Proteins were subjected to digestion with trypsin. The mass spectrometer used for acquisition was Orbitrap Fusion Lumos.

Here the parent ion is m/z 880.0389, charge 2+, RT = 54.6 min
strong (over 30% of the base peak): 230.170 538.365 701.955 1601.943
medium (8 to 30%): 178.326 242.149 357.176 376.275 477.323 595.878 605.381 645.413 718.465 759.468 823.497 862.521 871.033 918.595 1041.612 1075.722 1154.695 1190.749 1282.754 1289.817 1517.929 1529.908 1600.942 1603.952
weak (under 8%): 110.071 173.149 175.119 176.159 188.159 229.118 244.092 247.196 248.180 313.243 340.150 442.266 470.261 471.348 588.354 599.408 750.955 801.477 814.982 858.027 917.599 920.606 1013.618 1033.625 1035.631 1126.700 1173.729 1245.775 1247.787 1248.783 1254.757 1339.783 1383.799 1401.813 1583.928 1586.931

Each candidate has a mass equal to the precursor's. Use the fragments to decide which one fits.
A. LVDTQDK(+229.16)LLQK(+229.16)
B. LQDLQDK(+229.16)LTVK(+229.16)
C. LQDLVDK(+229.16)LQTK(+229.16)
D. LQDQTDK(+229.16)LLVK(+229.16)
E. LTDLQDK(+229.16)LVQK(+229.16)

C

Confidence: 99%
Peak identities:
* 376.275 = y1
* 477.323 = y2
* 605.381 = y3
* 718.465 = y4
* 1075.722 = y5
* 538.365 = y5 2+
* 1190.749 = y6
* 595.878 = y6 2+
* 1289.817 = y7
* 645.413 = y7 2+
* 701.955 = y8 2+
* 1517.929 = y9
* 759.468 = y9 2+
* 823.497 = y10 2+
* 242.149 = b2
* 357.176 = b3
* 470.261 = b4
* 1041.612 = b7
* 1154.695 = b8
* 1282.754 = b9
* 1383.799 = b10
* 588.354 = y3-NH3
* 1173.729 = y6-NH3
* 750.955 = y9-NH3 2+
* 814.982 = y10-NH3 2+
* 340.150 = b3-NH3
* 442.266 = a4
* 1013.618 = a7
* 1126.700 = a8
* 1254.757 = a9
* 871.033 = prec-H2O 2+
* 229.118 = int DL
* 244.092 = int QD
* 471.348 = int K(+229.16)L
* 599.408 = int K(+229.16)LQ
* 230.170 = cleaved tag